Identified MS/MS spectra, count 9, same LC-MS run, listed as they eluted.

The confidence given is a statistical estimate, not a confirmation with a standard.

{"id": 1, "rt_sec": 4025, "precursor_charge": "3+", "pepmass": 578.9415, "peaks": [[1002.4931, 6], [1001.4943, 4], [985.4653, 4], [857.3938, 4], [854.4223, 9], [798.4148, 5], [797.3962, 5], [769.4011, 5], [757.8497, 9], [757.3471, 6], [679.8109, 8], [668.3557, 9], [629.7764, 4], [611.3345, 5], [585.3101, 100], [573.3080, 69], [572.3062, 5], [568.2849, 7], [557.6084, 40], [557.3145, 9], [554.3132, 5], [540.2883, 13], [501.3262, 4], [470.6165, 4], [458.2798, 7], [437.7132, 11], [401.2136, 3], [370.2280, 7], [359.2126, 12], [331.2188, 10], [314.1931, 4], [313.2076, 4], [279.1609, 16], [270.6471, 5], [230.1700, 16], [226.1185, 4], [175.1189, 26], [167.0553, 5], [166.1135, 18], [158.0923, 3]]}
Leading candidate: [TMT6plex]-M[Oxidation]GPSGGEGMEPERR
How sure: probable
Other possibilities: n/a
Backbone bonds with an ion: 5 of 13; Residues the ladder does not order: G2-E7, G8-E10, P11-E12
Fragment annotation:
158.0923  y1-NH3
166.1135  y2^2+
175.1189  y1
230.1700  cleaved tag
270.6471  y4-NH3^2+
279.1609  y4^2+
313.2076  y2-H2O
314.1931  y2-NH3
331.2188  y2
370.2280  b2-CH4SO
437.7132  y7^2+
540.2883  y4-NH3
554.3132  b4-CH4SO
557.3145  y4
557.6084  p-CH4SO^3+
611.3345  b5-CH4SO
668.3557  b6-CH4SO
679.8109  y13^2+
797.3962  b7-CH4SO
854.4223  b8-CH4SO
857.3938  y7-NH3
985.4653  b9-CH4SO

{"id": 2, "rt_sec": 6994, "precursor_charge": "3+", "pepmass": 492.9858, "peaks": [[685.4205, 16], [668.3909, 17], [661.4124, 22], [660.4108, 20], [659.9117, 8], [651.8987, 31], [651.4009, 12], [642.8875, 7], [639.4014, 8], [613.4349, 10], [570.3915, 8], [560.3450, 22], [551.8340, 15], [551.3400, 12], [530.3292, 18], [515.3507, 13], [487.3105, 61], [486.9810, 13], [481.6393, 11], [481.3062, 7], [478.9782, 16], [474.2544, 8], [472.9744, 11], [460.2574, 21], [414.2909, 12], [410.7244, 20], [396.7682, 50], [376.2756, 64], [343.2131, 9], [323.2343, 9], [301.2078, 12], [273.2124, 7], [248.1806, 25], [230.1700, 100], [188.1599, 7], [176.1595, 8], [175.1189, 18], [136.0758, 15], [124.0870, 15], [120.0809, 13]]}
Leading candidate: [TMT6plex]-ALRDFLRK[TMT6plex]
How sure: secure
Other possibilities: n/a
Backbone bonds with an ion: 6 of 7; Residues the ladder does not order: L6-R7
Fragment annotation:
120.0809  F immonium
230.1700  cleaved tag
273.2124  a1
301.2078  b1
323.2343  y3^2+
343.2131  b4^2+
376.2756  y1
396.7682  y4^2+
414.2909  b2
486.9810  p-H2O^3+
487.3105  p-NH3^3+
515.3507  y2-NH3
551.3400  b7^2+
570.3915  b3
668.3909  b4-NH3
685.4205  b4

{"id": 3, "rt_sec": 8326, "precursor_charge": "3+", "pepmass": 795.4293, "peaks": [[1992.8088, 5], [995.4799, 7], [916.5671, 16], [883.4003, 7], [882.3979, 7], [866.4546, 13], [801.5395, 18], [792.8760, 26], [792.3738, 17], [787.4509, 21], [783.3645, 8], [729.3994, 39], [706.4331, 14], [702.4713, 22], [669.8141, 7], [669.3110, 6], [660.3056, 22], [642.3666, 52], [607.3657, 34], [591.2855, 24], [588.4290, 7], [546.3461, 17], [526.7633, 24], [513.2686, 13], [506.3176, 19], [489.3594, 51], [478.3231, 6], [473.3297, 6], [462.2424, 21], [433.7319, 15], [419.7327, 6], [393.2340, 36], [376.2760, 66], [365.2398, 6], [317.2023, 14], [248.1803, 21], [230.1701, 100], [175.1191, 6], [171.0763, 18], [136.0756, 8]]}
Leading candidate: [TMT6plex]-SPLDSHGEESSLDVNVLK[TMT6plex]
How sure: secure
Other possibilities: n/a
Backbone bonds with an ion: 13 of 17; Residues the ladder does not order: P2-D4, S10-L12
Fragment annotation:
230.1701  cleaved tag
317.2023  b1
376.2760  y1
433.7319  b6^2+
462.2424  b7^2+
489.3594  y2
526.7633  b8^2+
588.4290  y3
591.2855  b9^2+
642.3666  b4
669.3110  b11-H2O^2+
669.8141  b11-H2O^2+ isotope
702.4713  y4
729.3994  b5
783.3645  b13-H2O^2+
792.3738  b13^2+
792.8760  b13^2+ isotope
801.5395  y5
866.4546  b6
916.5671  y6

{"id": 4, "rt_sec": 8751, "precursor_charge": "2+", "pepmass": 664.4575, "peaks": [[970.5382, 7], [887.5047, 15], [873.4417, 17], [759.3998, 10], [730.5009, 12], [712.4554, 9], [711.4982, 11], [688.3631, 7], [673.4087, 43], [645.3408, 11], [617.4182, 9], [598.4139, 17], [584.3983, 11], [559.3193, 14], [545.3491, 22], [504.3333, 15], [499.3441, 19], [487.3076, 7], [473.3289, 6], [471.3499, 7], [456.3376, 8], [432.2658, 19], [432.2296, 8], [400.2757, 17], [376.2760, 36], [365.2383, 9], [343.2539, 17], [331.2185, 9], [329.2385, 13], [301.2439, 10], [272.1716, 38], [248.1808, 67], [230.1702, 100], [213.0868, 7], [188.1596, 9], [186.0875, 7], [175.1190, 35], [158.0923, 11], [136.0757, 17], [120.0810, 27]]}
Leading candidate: [TMT6plex]-VAVVLIQK[TMT6plex]
How sure: secure
Other possibilities: n/a
Backbone bonds with an ion: 7 of 7; Residues the ladder does not order: none
Fragment annotation:
230.1702  cleaved tag
301.2439  a1
329.2385  b1
376.2760  y1
400.2757  b2
471.3499  a3
487.3076  y2-NH3
499.3441  b3
504.3333  y2
598.4139  b4
617.4182  y3
711.4982  b5
730.5009  y4

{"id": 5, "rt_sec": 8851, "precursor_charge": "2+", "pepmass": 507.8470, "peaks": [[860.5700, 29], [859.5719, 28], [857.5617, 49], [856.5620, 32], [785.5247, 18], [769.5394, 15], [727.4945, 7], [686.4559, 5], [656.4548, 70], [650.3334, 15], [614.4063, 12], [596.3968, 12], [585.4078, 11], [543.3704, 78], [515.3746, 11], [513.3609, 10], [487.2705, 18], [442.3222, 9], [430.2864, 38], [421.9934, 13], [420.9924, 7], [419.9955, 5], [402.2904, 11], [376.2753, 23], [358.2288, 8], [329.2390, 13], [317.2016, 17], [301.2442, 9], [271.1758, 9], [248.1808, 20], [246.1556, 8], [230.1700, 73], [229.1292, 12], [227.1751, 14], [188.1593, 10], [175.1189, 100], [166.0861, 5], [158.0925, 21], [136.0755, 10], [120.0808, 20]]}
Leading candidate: [TMT6plex]-SLLLLAR
How sure: secure
Other possibilities: n/a
Backbone bonds with an ion: 6 of 6; Residues the ladder does not order: none
Fragment annotation:
158.0925  y1-NH3
175.1189  y1
227.1751  internal LL
229.1292  y2-NH3
230.1700  cleaved tag
246.1556  y2
317.2016  b1
402.2904  a2
430.2864  b2
515.3746  a3
543.3704  b3
585.4078  y5
656.4548  b4
769.5394  b5

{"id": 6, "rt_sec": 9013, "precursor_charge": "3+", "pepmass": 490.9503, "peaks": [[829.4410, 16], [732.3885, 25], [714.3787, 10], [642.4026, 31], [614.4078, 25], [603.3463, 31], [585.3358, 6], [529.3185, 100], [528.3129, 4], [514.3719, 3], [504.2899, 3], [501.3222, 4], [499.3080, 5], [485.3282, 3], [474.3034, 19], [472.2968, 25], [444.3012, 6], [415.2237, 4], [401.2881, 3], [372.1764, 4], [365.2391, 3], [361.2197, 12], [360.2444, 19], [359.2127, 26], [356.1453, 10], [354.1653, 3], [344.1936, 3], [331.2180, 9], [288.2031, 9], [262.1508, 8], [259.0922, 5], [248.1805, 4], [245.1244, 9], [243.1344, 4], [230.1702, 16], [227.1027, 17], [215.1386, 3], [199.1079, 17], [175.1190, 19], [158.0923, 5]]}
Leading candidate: [TMT6plex]-ELGLPEELVSR
How sure: secure
Other possibilities: n/a
Backbone bonds with an ion: 10 of 10; Residues the ladder does not order: none
Fragment annotation:
158.0923  y1-NH3
175.1190  y1
199.1079  internal PE-CO
215.1386  internal EL-CO
227.1027  internal PE
230.1702  cleaved tag
243.1344  internal EL
245.1244  y2-NH3
259.0922  internal EE
262.1508  y2
331.2180  a1
344.1936  y3-NH3
354.1653  internal EEL-H2O
356.1453  internal PEE
359.2127  b1
361.2197  y3
372.1764  internal EEL
415.2237  y7^2+
444.3012  a2
472.2968  b2
474.3034  y4
501.3222  a3
529.3185  b3
585.3358  y5-H2O
603.3463  y5
614.4078  a4
642.4026  b4
714.3787  y6-H2O
732.3885  y6
829.4410  y7

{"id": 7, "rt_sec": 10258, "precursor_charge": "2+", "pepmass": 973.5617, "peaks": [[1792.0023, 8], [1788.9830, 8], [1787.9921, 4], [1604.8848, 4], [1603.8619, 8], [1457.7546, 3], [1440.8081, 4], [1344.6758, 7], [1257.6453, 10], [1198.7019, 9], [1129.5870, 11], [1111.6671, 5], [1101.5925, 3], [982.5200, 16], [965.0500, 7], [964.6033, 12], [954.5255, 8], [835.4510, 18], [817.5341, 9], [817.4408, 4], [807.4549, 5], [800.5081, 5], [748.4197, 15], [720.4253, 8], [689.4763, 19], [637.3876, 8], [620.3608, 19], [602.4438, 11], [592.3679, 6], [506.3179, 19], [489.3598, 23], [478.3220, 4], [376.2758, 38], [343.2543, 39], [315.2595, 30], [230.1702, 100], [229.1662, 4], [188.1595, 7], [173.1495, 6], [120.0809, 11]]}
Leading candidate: [TMT6plex]-IYNQSFFQSLLK[TMT6plex]
How sure: secure
Other possibilities: n/a
Backbone bonds with an ion: 11 of 11; Residues the ladder does not order: none
Fragment annotation:
120.0809  F immonium
230.1702  cleaved tag
315.2595  a1
343.2543  b1
376.2758  y1
478.3220  a2
489.3598  y2
506.3179  b2
592.3679  a3
602.4438  y3
620.3608  b3
689.4763  y4
720.4253  a4
748.4197  b4
800.5081  y5-NH3
807.4549  a5
817.4408  b5-H2O
817.5341  y5
835.4510  b5
954.5255  a6
964.6033  y6
965.0500  p-NH3^2+
982.5200  b6
1101.5925  a7
1111.6671  y7
1129.5870  b7
1198.7019  y8
1257.6453  b8
1344.6758  b9
1440.8081  y10
1457.7546  b10
1603.8619  y11

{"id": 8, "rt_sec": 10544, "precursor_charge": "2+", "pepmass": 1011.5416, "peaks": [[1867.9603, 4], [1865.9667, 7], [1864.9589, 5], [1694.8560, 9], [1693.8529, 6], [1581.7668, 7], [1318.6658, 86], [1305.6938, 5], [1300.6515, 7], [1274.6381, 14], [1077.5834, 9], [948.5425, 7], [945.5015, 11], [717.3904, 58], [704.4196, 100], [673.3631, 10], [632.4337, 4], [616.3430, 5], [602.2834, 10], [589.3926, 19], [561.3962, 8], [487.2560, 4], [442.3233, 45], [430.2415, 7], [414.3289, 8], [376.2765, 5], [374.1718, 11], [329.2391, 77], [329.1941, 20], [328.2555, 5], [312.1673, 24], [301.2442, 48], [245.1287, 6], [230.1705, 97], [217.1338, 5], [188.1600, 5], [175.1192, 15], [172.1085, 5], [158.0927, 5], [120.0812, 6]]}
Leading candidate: [TMT6plex]-VLFDPFELDTSVTPGR
How sure: secure
Other possibilities: n/a
Backbone bonds with an ion: 11 of 15; Residues the ladder does not order: P5-F6, L8-D9, S11-V12, P14-G15
Fragment annotation:
120.0812  F immonium
158.0927  y1-NH3
175.1192  y1
217.1338  internal PF-CO
230.1705  cleaved tag
245.1287  internal PF
301.2442  a1
312.1673  y3-NH3
329.1941  y3
329.2391  b1
374.1718  internal PFE
414.3289  a2
430.2415  y4
442.3233  b2
487.2560  internal PFEL
561.3962  a3
589.3926  b3
602.2834  internal PFELD
616.3430  y6
704.4196  b4
717.3904  y7
945.5015  y9
948.5425  b6
1077.5834  b7
1300.6515  y12-H2O
1305.6938  b9
1318.6658  y12
1693.8529  y15
1694.8560  y15 isotope

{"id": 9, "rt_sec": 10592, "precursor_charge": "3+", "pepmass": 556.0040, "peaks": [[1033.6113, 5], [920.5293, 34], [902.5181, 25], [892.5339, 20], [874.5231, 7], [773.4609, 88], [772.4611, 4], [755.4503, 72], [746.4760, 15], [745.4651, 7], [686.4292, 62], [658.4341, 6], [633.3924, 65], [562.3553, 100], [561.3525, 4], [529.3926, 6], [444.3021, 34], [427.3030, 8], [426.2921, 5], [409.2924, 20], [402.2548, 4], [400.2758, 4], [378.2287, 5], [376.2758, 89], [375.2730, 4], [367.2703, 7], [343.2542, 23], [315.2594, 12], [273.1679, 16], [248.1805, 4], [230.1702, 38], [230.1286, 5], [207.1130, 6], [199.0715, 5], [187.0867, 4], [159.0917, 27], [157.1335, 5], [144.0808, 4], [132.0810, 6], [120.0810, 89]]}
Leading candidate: [TMT6plex]-ITLESFLAWK[TMT6plex]
How sure: secure
Other possibilities: n/a
Backbone bonds with an ion: 8 of 9; Residues the ladder does not order: L3-E4
Fragment annotation:
120.0810  F immonium
159.0917  W immonium
230.1702  cleaved tag
273.1679  y2-NH3^2+
315.2594  a1
343.2542  b1
376.2758  y1
426.2921  b2-H2O
444.3021  b2
529.3926  a3
562.3553  y2
633.3924  y3
658.4341  a4
686.4292  b4
745.4651  a5
746.4760  y4
755.4503  b5-H2O
773.4609  b5
892.5339  a6
902.5181  b6-H2O
920.5293  b6
1033.6113  b7

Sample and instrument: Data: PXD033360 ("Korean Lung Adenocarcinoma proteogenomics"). The biological material was derived from Homo sapiens. Experimental condition: material: lung tissue; clinical group: never-smoker lung adenocarcinoma without EGFR or ALK alteration; extract: tryptic peptides, high-pH reversed-phase fraction, global proteome; fraction: 6. The protease used was trypsin. Instrument: Q Exactive, HCD.